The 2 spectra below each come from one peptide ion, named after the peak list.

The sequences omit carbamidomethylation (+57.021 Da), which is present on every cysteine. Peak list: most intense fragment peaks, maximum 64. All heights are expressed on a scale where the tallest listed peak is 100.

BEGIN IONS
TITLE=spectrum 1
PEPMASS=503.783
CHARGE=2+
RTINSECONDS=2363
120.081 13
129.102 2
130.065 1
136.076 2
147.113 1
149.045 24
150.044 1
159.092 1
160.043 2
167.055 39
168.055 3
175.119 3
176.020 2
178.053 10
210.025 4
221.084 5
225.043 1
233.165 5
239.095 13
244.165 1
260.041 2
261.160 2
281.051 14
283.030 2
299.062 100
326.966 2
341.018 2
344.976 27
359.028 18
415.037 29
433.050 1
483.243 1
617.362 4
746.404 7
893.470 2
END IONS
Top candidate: LFELTVER, 90%
Bonds covered: 4 of 7 | Protein's organism: Homo sapiens
Peak assignments:
120.081	immonium F
175.119	y1
233.165	a2
261.160	b2
617.362	y5
746.404	y6
893.470	y7

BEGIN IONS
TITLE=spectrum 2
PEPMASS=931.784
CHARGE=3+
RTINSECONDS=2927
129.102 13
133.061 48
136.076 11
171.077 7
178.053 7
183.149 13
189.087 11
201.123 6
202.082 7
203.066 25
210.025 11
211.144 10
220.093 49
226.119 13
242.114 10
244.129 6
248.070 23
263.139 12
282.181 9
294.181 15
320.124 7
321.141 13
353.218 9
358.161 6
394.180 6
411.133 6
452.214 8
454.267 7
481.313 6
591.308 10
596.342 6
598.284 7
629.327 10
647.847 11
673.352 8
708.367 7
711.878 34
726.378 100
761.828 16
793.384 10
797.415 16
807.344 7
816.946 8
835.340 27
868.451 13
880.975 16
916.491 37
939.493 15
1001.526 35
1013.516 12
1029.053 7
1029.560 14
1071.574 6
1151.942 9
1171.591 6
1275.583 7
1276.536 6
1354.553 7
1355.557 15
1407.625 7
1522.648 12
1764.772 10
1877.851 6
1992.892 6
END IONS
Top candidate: SCYSSLHPTSSSIDLELDKPIAATSN, 90%
Bonds covered: 12 of 25 | Protein's organism: Homo sapiens
Peak assignments:
133.061	y1
136.076	immonium Y
202.082	y2-H2O
203.066	y2-NH3
220.093	y2
226.119	internal-AAT-H2O
244.129	internal-AAT
248.070	b2
282.181	internal-PIA
321.141	y3
353.218	internal-PIAA
358.161	internal-DLE
411.133	b3
454.267	internal-LDKP
673.352	y7
761.828	b14++
807.344	a7
835.340	b7
1029.560	y10
1276.536	b12-H2O
1407.625	b13
1522.648	b14
1764.772	b16
1877.851	b17
1992.892	b18

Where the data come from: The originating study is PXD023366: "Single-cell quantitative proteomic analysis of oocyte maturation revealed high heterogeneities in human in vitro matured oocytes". Sample source (organism): Homo sapiens. Proteins were digested with trypsin. Acquisition details: instrument Q Exactive HF, fragmentation HCD.